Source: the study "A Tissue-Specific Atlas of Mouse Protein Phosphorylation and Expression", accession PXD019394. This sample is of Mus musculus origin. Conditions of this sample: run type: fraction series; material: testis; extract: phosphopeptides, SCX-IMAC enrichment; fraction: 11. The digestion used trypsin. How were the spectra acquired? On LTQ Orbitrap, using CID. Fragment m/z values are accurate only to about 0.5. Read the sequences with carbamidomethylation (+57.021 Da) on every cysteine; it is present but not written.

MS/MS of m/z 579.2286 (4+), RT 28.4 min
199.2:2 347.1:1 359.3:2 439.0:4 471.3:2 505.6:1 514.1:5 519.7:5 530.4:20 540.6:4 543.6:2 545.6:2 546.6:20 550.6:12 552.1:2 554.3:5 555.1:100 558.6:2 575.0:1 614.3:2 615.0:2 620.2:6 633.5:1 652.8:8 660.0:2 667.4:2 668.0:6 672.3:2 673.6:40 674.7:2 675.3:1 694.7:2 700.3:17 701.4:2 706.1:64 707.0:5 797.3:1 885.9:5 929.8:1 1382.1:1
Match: VVCDADDS[+79.9663]DS[+79.9663]DVVSDKSGKR (unlikely); VVCDADDSDS[+79.9663]DVVSDKS[+79.9663]GKR (unlikely); VVCDADDSDS[+79.9663]DVVS[+79.9663]DKSGKR (unlikely); VVCDADDSDSDVVS[+79.9663]DKS[+79.9663]GKR (unlikely)
Too few site-determining ions to place the modification firmly.
Peak annotations for the first candidate: 199.2 [b2], 439.0 [y8^2], 514.1 [y13^3], 519.7 [y14-H3PO4^3], 545.6 [y10^2], 555.1 [precursor-H3PO4^4], 614.3 [y16^3], 652.8 [y17^3], 673.6 [y18-H3PO4^3], 700.3 [y18-H2O^3 or y18-NH3^3], 706.1 [y18^3]